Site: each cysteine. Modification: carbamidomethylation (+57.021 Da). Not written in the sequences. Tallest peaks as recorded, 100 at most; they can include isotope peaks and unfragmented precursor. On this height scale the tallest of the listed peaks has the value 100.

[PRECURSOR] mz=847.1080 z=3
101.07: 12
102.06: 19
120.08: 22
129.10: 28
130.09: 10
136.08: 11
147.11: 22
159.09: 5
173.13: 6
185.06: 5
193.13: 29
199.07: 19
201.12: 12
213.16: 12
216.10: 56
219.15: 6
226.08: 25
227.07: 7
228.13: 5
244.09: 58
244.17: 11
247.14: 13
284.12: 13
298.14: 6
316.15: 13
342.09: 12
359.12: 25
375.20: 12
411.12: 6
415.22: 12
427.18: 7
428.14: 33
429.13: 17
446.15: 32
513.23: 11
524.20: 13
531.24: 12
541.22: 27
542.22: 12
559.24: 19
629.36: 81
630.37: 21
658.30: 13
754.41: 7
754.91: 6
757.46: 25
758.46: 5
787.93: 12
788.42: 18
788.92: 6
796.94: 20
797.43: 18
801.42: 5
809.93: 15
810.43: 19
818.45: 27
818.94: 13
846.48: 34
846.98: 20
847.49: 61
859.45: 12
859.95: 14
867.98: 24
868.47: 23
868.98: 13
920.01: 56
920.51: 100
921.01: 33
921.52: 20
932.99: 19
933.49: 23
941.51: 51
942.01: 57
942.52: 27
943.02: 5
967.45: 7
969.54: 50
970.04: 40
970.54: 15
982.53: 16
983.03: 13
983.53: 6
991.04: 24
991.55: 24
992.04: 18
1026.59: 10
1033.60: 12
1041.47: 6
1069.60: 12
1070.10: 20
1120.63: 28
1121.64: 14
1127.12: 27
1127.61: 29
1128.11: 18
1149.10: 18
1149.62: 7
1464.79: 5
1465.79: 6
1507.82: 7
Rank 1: NEDSLVFVQTDK(carb)SIYKPGQTVK (confidence 0.99)
Modifications: carbamylation on K12; Molecular formula: C112H179N29O38; Monoisotopic mass: 2538.2966 Da; Precursor error: +2.2 ppm; Backbone bonds with an ion: 14 of 21; Protein: Alpha-2-macroglobulin (A2M, P01023); Protein positions: 124-145; Protein's organism: Homo sapiens; Neutral mass: 2538.302 Da; Order not fixed by the main ion series: N1-E2, T10-K12, P17-V21
Assigned peaks:
| m/z | ion |
|---|---|
| 147.11 | y1 |
| 629.36 | y6 |
| 757.46 | y7 |
| 920.51 | y8 |
| 1033.60 | y9 |
| 1120.63 | y10 |
| 1507.82 | y13 |
| 754.41 | y13++ |
| 818.45 | y14++ |
| 867.98 | y15++ |
| 941.51 | y16++ |
| 991.04 | y17++ |
| 244.09 | b2 |
| 359.12 | b3 |
| 446.15 | b4 |
| 559.24 | b5 |
| 658.30 | b6 |
| 129.10 | y1-H2O |
| 130.09 | y1-NH3 |
| 809.93 | y14-NH3++ |
| 859.45 | y15-NH3++ |
| 932.99 | y16-NH3++ |
| 982.53 | y17-NH3++ |
| 226.08 | b2-H2O |
| 227.07 | b2-NH3 |
| 342.09 | b3-NH3 |
| 428.14 | b4-H2O |
| 429.13 | b4-NH3 |
| 541.22 | b5-H2O |
| 542.22 | b5-NH3 |
| 216.10 | a2 |
| 531.24 | a5 |
| 173.13 | int(SL-CO) |
| 201.12 | int(SL) |
| 213.16 | int(LV) |
| 219.15 | int(VF-CO) |
| 228.13 | int(VQ) |
| 247.14 | int(VF) |
| 298.14 | int(DSL-H2O) |
| 316.15 | int(DSL) |
| 375.20 | int(FVQ) |
| 415.22 | int(DSLV) |
| 101.07 | imm(Q) |
| 102.06 | imm(E) |
| 120.08 | imm(F) |
| 136.08 | imm(Y) |
| 754.91 | y13++ iso1 |
| 758.46 | y7 iso1 |
| 810.43 | y14-NH3++ iso1 |
| 859.95 | y15-NH3++ iso1 |
| 921.52 | y8 iso1 |
| 933.49 | y16-NH3++ iso1 |
| 942.01 | y16++ iso1 |
| 942.52 | y16++ iso2 |
| 943.02 | y16++ iso3 |
| 983.03 | y17-NH3++ iso1 |
| 983.53 | y17-NH3++ iso2 |
| 1121.64 | y10 iso1 |

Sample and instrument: The sample was sourced from Homo sapiens. The digestion used trypsin. Precursors were fragmented using HCD.